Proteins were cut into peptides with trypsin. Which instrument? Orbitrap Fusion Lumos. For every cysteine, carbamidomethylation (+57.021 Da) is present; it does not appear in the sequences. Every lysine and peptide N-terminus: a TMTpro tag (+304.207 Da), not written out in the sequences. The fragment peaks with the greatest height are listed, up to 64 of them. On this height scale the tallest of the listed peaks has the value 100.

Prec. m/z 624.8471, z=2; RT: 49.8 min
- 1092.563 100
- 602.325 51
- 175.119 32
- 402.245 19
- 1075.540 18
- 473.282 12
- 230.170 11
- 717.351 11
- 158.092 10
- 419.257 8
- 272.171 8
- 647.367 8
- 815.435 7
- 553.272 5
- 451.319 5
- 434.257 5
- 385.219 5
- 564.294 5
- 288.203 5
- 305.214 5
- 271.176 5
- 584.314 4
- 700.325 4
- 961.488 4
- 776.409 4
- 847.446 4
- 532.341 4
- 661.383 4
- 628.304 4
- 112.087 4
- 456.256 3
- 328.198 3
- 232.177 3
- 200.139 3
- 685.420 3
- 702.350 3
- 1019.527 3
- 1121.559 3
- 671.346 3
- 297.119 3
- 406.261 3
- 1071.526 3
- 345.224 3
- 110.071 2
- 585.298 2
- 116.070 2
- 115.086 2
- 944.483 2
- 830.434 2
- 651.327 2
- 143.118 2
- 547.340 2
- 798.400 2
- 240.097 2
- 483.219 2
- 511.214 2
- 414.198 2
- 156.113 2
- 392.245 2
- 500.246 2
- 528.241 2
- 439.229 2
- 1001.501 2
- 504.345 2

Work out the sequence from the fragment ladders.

A neutral mass of 1247.680 Da follows from the precursor at m/z 624.8471 with charge 2+.

y-ion ladder, read starting at the C-terminus, from H2O plus a proton (19.018):
y1 175.119: +156.101 = R
y2 288.203: +113.084 = L/I
y3 402.245: +114.042 = N
y ion 702.350: +300.105 = possibly H + Y, or N + W
y ion 815.435: +113.085 = L/I
Mass difference, last y ion to MH+: 433.25 = E with the terminal +304.21

b ladder from the N-terminus, baseline proton = 1.007:
b1 434.257: +433.250 = E with the terminal +304.21
b2 547.340: +113.083 = L/I
b ion 661.383: +114.043 = a mass that would fit N, or G + G
b ion 847.446: +186.063 = possibly W, or A + D, or E + G
b ion 961.488: +114.042 = N
Last b ion to MH+ minus water: 269.19 = possibly L/I + R

Result: EL<gap 114.043><gap 186.063>NLR, incomplete where a mass is shown. L stands for leucine or isoleucine, which have the same mass.

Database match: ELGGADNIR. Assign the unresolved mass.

GG accounts for the 114.043 gap (calc. 114.043).
AD accounts for the 186.063 gap (calc. 186.064).
The whole peptide comes to 1247.679 Da, against 1247.680 measured.

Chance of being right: 0.98
Fragment assignments: 112.087: imm R-NH3; 158.092: y1-NH3; 175.119: y1; 271.176: y2-NH3; 288.203: y2; 305.214: cleaved tag; 385.219: y3-NH3; 402.245: y3; 406.261: a1; 414.198: ADNI internal; 434.257: b1; 500.246: y4-NH3; 547.340: b2; 628.304: y6-NH3; 661.383: b4; 702.350: y7; 815.435: y8; 847.446: b6; 961.488: b7